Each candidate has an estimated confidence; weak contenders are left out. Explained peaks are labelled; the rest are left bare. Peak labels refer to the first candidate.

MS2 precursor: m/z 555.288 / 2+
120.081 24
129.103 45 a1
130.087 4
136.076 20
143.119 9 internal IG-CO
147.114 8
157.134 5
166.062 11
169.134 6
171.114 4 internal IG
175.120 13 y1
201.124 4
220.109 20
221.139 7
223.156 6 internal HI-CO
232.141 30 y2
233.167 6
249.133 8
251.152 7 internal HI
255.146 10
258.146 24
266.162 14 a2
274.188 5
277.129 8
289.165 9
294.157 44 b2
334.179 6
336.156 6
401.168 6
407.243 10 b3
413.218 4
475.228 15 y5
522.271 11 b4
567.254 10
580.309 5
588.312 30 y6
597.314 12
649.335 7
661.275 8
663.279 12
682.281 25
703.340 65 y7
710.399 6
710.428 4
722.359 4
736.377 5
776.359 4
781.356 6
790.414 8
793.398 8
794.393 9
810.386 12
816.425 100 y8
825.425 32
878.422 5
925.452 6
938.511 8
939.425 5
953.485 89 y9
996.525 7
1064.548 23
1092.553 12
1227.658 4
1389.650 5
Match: [+57.0215]-VHIDIGADGR (prob. 0.80); alternatively VH[+57.0215]IDIGADGR (prob. 0.05); alternatively other (prob. 0.15)
Precursor neutral mass: 1108.561 Da

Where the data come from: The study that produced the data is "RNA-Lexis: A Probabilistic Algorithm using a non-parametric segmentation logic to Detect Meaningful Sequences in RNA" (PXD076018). The sample analysed here came from Homo sapiens. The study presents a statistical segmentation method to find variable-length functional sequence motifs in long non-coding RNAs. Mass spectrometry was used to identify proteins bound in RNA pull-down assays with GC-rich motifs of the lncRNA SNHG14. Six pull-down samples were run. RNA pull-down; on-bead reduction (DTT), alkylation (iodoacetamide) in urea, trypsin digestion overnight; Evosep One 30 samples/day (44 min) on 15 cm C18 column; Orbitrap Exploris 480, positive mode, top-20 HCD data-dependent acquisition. For digestion, trypsin was used. MS/MS acquired on Orbitrap Exploris 480. The peak lists were processed by MaxQuant, which moves fragments of known charge to their 1+ m/z.